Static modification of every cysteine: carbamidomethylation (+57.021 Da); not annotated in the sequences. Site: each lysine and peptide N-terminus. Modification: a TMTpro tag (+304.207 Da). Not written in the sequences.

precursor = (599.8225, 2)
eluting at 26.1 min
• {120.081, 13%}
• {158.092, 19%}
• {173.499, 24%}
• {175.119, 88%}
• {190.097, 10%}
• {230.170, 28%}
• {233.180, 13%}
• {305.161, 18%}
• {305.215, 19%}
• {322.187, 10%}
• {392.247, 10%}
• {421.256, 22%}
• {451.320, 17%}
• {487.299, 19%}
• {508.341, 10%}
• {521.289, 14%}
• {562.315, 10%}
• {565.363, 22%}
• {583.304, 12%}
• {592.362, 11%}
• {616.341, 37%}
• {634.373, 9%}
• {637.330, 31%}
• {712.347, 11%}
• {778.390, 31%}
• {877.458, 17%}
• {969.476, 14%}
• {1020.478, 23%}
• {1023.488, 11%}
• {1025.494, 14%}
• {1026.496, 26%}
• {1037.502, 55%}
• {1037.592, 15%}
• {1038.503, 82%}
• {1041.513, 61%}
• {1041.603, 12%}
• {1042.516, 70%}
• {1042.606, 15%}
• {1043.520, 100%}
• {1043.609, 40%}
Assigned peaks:
158.092	y1-NH3
175.119	y1
305.215	whole tag
487.299	y4
583.304	b2
616.341	y5
712.347	b3
Possible peptides:
1. YDEAQLR (low)
2. YDELQAR (very low)
Neutral mass: 1197.630 Da

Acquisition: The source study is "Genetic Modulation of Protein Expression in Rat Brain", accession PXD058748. Biological source: Rattus norvegicus. Cleaved with trypsin. Spectra were acquired by HCD fragmentation; the instrument was Orbitrap Fusion.